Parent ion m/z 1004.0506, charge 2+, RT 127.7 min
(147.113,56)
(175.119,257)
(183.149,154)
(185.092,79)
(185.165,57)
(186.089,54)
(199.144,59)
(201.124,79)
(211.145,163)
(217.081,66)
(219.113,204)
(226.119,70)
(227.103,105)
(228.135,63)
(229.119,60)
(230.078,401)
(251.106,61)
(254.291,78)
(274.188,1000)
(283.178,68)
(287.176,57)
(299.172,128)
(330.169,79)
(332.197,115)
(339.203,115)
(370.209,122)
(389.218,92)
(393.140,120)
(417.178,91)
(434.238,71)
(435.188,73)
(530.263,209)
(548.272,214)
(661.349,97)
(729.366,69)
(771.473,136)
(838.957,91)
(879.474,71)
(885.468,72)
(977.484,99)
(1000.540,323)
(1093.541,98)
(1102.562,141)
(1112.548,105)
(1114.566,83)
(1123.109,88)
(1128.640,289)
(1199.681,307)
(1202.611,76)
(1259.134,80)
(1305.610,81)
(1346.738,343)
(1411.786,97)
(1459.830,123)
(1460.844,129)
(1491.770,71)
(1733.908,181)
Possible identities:
1. FAISELFAKNDLAVVDVR (prob. 99%)
Modifications: none
Matched intensity: 59%
Bond coverage: 11 of 17
Precursor neutral mass: 2006.087 Da
Fragment ions:
| m/z | ion |
|---|---|
| 175.12 | y1 |
| 199.14 | internal VV |
| 201.12 | internal IS |
| 217.08 | internal SE |
| 219.11 | b2 |
| 229.12 | internal DL |
| 230.08 | internal ND |
| 274.19 | y2 |
| 330.17 | internal ISE |
| 332.20 | b3 |
| 389.22 | y3 |
| 530.26 | b5-H2O |
| 548.27 | b5 |
| 771.47 | y7 |
| 1000.54 | y9 |
| 1128.64 | y10 |
| 1199.68 | y11 |
| 1346.74 | y12 |
| 1459.83 | y13 |
| 1460.84 | y13 M+1 |
| 1733.91 | b16 |

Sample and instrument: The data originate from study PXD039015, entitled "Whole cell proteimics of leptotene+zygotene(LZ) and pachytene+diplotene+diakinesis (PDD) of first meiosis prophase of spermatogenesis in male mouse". Sample from Mus musculus. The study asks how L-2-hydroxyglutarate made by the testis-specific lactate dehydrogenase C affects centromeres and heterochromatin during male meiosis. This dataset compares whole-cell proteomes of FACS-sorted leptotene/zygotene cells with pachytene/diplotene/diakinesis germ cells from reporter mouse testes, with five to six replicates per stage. Proteolysis: trypsin. Setup: Q Exactive Plus, HCD.